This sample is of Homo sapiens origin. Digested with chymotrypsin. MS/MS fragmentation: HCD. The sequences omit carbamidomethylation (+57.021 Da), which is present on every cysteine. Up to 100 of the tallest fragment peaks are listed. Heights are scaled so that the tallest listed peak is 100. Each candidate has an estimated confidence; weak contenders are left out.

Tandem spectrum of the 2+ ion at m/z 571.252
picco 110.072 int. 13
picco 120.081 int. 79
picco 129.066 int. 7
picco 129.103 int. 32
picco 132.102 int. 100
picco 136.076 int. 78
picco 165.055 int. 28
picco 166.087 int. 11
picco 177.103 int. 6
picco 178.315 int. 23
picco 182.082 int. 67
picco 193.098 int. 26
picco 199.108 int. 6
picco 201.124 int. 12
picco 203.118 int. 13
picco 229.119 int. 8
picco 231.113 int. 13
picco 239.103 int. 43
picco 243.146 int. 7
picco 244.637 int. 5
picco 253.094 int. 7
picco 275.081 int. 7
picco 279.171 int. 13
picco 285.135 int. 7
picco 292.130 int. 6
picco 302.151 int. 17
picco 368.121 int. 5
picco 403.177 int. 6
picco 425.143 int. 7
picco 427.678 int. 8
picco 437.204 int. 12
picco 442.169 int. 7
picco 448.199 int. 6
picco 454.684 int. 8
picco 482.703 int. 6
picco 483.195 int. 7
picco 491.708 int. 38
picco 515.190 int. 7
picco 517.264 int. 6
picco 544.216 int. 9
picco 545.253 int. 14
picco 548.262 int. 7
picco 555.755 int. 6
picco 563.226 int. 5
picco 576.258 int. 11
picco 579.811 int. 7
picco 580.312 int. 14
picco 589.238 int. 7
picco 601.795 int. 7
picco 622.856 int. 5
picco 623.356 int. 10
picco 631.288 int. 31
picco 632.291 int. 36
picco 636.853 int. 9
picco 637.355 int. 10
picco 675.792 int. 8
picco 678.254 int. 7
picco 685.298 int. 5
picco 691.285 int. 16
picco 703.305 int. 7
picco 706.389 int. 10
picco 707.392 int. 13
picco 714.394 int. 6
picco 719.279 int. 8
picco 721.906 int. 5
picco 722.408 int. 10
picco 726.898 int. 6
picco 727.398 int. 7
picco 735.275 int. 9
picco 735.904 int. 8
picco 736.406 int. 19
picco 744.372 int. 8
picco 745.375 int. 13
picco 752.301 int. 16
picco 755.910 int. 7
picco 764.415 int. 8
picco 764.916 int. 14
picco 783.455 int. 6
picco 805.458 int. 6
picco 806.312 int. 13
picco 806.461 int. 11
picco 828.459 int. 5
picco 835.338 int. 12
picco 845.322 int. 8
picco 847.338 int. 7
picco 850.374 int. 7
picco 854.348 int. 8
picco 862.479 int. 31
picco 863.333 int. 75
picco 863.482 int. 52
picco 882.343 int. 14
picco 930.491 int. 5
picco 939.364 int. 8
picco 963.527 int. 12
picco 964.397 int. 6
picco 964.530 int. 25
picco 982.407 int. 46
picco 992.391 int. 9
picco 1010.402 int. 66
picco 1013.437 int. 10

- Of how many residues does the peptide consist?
  It has 10 residues.

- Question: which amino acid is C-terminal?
  The residue is leucine or isoleucine (L/I).

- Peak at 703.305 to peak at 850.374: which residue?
  Here the gap is 147.069, a match for phenylalanine (F) with its residue mass of 147.068.

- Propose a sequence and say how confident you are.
  #1 GAYFHDDGFL, secure, 99%

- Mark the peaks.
  imm H (110.07); imm F (120.08); b2 (129.07); y1 (132.10); imm Y (136.08); y2 (279.17); b3 (292.13); int HDD (368.12); int HDDG (425.14); int YFH (448.20); int FHDD (515.19); a5 (548.26); int YFHD (563.23); b5 (576.26); y6-H2O (685.30); b6 (691.29); y6 (703.31); b7 (806.31); a8 (835.34); b8-H2O (845.32); y7 (850.37); b8 (863.33); a9 (982.41); b9-H2O (992.39); b9 (1010.40); y8 (1013.44)

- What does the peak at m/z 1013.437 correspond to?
  You are looking at y8 at m/z 1013.437, which corresponds to the last 8 residues (YFHDDGFL), charge 1+.